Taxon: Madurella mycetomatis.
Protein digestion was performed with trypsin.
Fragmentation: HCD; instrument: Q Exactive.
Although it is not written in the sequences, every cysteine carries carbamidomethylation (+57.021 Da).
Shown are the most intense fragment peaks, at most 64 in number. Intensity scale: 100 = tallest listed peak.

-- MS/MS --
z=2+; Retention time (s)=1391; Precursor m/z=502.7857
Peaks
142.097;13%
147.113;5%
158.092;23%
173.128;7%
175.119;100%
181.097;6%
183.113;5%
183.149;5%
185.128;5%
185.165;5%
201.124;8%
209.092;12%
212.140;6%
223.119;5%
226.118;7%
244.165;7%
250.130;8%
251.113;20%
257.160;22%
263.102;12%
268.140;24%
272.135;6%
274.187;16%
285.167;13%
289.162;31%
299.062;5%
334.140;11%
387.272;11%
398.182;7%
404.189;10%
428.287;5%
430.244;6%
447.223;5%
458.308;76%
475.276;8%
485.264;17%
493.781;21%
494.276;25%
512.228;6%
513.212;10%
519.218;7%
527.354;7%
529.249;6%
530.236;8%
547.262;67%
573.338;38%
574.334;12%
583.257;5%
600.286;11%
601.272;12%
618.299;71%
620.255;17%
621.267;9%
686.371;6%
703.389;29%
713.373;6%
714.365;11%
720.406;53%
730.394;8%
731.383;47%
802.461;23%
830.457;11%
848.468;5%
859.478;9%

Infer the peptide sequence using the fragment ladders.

Taking the precursor at m/z 502.7857 with its charge of 2+, we get a neutral mass of 1003.557 Da.

y-ion series, C-terminus onward, starting at 19.018 (water plus a proton):
y1 175.119: +156.101 = R
y2 274.187: +99.068 = V
y3 387.272: +113.085 = L/I
y4 458.308: +71.036 = A
y5 573.338: +115.030 = D
y6 720.406: +147.068 = F
Delta mass, final y ion to intact peptide (MH+): 284.16 = a mass that would fit Q + R

Here is the b series, read from the N-terminus and starting from a proton (1.007):
b2 285.167: +284.160 = a mass that would fit Q + R
b4 547.262: +262.095 = a mass that would fit D + F, or M + M
b5 618.299: +71.037 = A
b6 731.383: +113.084 = L/I
b7 830.457: +99.074 = V
Beyond the last b ion, up to the whole peptide (MH+, less water): 156.10 = R

From these steps alone: [284.160 Da]FDALVR. Each L may be isoleucine.

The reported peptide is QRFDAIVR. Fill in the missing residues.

284.160 = QR (calculated 284.160)
Total: 1003.556 Da calculated, 1003.557 Da from the precursor.

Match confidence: 0.99
Marked peaks: [(158.092, "y1-NH3"), (175.119, "y1"), (185.128, "int AI"), (257.160, "y2-NH3"), (263.102, "int FD"), (268.140, "b2-NH3"), (274.187, "y2"), (285.167, "b2"), (334.140, "int FDA"), (387.272, "y3"), (430.244, "y7-NH3²⁺"), (447.223, "int FDAI"), (458.308, "y4"), (493.781, "precursor-H2O²⁺"), (494.276, "precursor-NH3²⁺"), (529.249, "b4-H2O"), (530.236, "b4-NH3"), (547.262, "b4"), (573.338, "y5"), (600.286, "b5-H2O"), (601.272, "b5-NH3"), (618.299, "b5"), (703.389, "a6"), (713.373, "b6-H2O"), (720.406, "y6"), (731.383, "b6"), (802.461, "a7"), (830.457, "b7"), (859.478, "y7-NH3")]
Probably mixed in: KTVVVVGTVTDDNR, charge 3, m/z 501.61; its peaks: y2 289.162, y3 404.189, b4 428.287, y4 519.218, b5 527.354